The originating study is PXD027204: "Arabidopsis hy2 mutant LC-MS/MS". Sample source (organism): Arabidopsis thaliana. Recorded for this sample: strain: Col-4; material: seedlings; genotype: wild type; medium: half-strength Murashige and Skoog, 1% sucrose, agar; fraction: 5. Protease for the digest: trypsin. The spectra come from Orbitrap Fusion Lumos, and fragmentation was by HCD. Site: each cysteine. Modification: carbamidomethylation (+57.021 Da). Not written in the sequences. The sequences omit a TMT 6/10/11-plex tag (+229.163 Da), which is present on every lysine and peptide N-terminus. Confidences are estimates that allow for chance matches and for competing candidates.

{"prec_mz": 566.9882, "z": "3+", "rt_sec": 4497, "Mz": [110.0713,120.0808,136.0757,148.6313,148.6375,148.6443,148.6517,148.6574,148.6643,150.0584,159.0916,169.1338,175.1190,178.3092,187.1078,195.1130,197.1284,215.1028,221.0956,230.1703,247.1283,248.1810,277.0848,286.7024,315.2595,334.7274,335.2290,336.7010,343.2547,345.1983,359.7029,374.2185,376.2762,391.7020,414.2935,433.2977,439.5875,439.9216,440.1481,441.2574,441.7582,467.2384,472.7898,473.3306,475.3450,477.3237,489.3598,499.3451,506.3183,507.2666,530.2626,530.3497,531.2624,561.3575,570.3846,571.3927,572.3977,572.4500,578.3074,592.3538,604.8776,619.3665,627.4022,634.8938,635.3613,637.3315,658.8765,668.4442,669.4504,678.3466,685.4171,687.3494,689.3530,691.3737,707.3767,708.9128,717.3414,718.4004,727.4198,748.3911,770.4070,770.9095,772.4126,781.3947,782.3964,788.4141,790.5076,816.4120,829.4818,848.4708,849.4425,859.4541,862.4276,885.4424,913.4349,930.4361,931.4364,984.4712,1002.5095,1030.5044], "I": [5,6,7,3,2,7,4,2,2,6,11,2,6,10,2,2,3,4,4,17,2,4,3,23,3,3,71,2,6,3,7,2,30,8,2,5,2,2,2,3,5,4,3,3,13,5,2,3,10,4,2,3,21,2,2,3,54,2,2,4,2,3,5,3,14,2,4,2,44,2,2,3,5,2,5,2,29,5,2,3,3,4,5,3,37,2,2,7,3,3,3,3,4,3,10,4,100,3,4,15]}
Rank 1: DGEWVDVPPVK - high
Mods: only the fixed ones
Chemical formula: C73[13C]8H125N15[15N]2O22
Precursor mass error: +2.0 ppm
Matched intensity: 59%
Backbone bonds with an ion: 9 of 10
Organism: Arabidopsis thaliana
Order taken from the database: G2-E3
Peak identities: 159.0916 is W immonium | 169.1338 is int(VP-CO) | 187.1078 is int(VD-CO) | 195.1130 is int(PP) | 197.1284 is int(VP) | 215.1028 is int(VD) | 230.1703 is intact tag | 286.7024 is y3 2+ | 335.2290 is y4 2+ | 345.1983 is b1 | 376.2762 is y1 | 475.3450 is y2 | 531.2624 is b3 | 572.3977 is y3 | 669.4504 is y4 | 717.3414 is b4 | 788.4141 is a5 | 816.4120 is b5 | 913.4349 is b6-H2O | 931.4364 is b6 | 1002.5095 is a7 | 1030.5044 is b7